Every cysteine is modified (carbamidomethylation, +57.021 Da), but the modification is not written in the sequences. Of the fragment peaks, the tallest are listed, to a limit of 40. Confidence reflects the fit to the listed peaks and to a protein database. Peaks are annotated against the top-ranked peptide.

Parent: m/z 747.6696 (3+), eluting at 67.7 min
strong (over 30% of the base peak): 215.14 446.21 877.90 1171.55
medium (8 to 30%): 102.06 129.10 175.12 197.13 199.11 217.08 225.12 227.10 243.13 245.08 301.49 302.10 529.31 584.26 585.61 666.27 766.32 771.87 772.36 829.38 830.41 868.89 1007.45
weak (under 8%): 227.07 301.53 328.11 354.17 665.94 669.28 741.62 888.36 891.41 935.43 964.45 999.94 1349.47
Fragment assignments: 529.31 y4, 830.41 y6, 1171.55 y9, 771.87 y12++, 829.38 y13++, 877.90 y14++, 935.43 y15++, 999.94 y16++, 243.13 b2, 584.26 b5, 129.10 y1-H2O, 868.89 y14-H2O++, 225.12 b2-H2O, 354.17 b3-H2O, 102.06 a1, 215.14 a2, 199.11 internal PE-CO, 217.08 internal ED-CO, 227.07 internal ED-H2O, 227.10 internal PE, 245.08 internal ED, 328.11 internal DPN[+0.9840], 772.36 y12++ isotope
Leading candidate: EIEDPN[+0.9840]DQKPEDWDERPK [0.80] or EIEDPNDQ[+0.9840]KPEDWDERPK [0.10]
The fragments leave the site open.

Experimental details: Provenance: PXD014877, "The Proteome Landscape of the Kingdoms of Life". A survey of the proteomes of about 100 taxonomically diverse organisms from all kingdoms of life (bacteria, archaea, protists, fungi, plants, animals), measured with one standardized workflow using a microstructured chromatography column. Eukaryotic digests were split into 8 high-pH reversed-phase fractions, while prokaryotes were measured as single runs. The data are used to compare proteome composition across species and to train peptide property prediction. Recorded for this sample: organism: Gallus gallus; fraction: high-pH fraction 7. Enzyme used for proteolysis: trypsin. Fragmentation was carried out by HCD, with Q Exactive as the instrument.